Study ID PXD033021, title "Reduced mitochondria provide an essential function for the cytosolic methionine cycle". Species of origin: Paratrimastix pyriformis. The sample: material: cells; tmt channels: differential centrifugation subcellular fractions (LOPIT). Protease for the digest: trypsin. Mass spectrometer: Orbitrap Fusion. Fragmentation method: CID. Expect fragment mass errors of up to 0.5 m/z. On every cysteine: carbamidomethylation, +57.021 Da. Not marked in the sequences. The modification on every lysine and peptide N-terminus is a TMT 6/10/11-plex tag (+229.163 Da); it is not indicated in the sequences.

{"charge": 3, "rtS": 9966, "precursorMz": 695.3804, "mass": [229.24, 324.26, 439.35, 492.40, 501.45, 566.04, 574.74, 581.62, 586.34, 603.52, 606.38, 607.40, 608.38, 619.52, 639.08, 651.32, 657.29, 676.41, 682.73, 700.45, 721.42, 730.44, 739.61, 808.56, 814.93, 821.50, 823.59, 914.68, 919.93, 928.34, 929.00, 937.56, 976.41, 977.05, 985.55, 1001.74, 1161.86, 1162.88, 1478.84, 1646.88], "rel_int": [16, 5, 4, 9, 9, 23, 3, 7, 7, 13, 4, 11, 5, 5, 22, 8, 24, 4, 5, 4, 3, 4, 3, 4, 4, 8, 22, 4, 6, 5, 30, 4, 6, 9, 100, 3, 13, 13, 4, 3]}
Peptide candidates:
- LGDAISQSFGASNPAPLLP - 90%
Modified residues: only the fixed ones | Elemental formula: C91[13C]4H151N22[15N]O29 | Calculated mass: 2083.1153 Da | Error: +2.0 ppm | Bonds covered: 10 of 18 | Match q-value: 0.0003 | Organism: Paratrimastix pyriformis | Measured neutral mass: 2083.119 Da | Order not fixed by the main ion series: L1-A4, I5-Q7, P14-A15, P16-L17, L18-P19
Identified fragments: 229.24 y2+ +LP | 439.35 y4+ +PL | 607.40 y6+ +PA | 721.42 y7+ +N | 808.56 y8+ +S | 586.34 b4+ | 914.68 b7+ +ISQ | 1001.74 b8+ +S | 501.45 b8++ | 574.74 b9++ +F | 603.52 b10++ +G | 639.08 b11++ +A | 682.73 b12++ +S | 739.61 b13++ +N | 823.59 b15++ +PA | 324.26 y3-H2O+ | 492.40 y5-H2O+ | 566.04 b9-H2O++ | 730.44 b13-H2O++ | 608.38 y6+ 13C